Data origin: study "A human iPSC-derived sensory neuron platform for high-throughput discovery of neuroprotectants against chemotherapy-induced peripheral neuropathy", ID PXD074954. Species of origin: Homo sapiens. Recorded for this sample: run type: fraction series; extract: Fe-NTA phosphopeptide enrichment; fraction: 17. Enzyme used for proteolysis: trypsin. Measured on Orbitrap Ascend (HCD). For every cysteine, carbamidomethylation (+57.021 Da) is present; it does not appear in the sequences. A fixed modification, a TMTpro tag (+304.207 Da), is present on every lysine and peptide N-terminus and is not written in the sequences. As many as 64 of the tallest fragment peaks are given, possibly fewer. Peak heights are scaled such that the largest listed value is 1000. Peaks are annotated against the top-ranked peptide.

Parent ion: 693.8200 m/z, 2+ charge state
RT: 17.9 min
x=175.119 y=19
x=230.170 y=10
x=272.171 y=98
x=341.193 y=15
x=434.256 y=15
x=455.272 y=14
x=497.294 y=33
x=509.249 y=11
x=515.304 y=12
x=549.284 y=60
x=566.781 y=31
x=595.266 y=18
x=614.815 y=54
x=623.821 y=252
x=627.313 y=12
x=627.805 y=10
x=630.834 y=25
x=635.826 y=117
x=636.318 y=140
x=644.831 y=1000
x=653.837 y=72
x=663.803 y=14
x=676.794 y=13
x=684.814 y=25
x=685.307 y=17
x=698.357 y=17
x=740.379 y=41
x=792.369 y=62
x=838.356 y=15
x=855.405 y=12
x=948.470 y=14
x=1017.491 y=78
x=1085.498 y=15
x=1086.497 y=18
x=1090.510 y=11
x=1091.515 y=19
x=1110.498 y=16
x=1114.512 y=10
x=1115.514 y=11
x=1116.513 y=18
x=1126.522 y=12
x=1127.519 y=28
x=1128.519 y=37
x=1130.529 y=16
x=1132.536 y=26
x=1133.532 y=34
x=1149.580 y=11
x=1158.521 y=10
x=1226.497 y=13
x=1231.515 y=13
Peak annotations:
175.12	y1 +R
272.17	y2 +P
595.27	y4 +RS[Phospho]
838.36	y6 +QD
434.26	b1 +E
549.28	b2 +D
792.37	b4 +QD
948.47	b5 +R
341.19	y3-H3PO4
497.29	y4-H3PO4
740.38	y6-H3PO4
855.41	y7-H3PO4
1017.49	b6-H3PO4
509.25	b6-H3PO4^2
644.83	p-H3PO4^2
684.81	p-H2O^2
685.31	p-NH3^2
Peptide call: EDQDRS[Phospho]PR (very strong)
Modified residues: phosphorylation on S6
Calculated mass: 1385.6261 Da
Precursor error: -0.5 ppm
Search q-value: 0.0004
Protein: Germinal-center associated nuclear protein (MCM3AP, O60318)
Position in protein: 295-302
Species: Homo sapiens
Neutral mass: 1385.625 Da
Order taken from the database: Q3-D4